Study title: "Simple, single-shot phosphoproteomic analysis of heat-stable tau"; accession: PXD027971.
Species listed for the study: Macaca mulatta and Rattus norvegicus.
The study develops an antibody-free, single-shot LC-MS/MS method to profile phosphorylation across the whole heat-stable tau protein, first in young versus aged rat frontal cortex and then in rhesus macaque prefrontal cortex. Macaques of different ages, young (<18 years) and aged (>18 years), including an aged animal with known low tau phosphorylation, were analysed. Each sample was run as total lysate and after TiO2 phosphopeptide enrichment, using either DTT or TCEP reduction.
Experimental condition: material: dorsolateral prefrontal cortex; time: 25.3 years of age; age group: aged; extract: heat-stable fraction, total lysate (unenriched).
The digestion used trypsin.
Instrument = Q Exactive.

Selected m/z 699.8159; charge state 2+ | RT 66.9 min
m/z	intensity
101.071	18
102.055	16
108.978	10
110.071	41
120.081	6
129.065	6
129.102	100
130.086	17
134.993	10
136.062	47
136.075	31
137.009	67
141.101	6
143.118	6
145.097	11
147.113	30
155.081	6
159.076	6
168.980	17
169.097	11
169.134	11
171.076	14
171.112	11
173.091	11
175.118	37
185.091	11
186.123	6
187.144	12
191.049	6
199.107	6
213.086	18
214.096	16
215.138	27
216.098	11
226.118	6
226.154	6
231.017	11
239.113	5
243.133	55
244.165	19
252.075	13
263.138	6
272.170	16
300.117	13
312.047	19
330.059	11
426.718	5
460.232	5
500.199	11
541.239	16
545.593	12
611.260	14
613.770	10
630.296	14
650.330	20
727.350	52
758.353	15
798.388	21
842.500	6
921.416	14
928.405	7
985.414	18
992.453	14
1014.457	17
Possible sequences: {"TAPDSEAPPGWDR": 0.99}
Mods: none
Error: -2.8 ppm
Explained intensity: 17%
Bond coverage: 6 of 12
Organism: Macaca mulatta
Precursor neutral mass: 1397.617 Da
Order taken from the database: T1-A2, P3-D4, S5-E6, P9-D12
Peak identities: 102.055 imm. E; 145.097 a2; 155.081 b2-H2O; 173.091 b2; 175.118 y1; 613.770 y11(2+); 630.296 y5; 727.350 y6; 798.388 y7; 1014.457 y9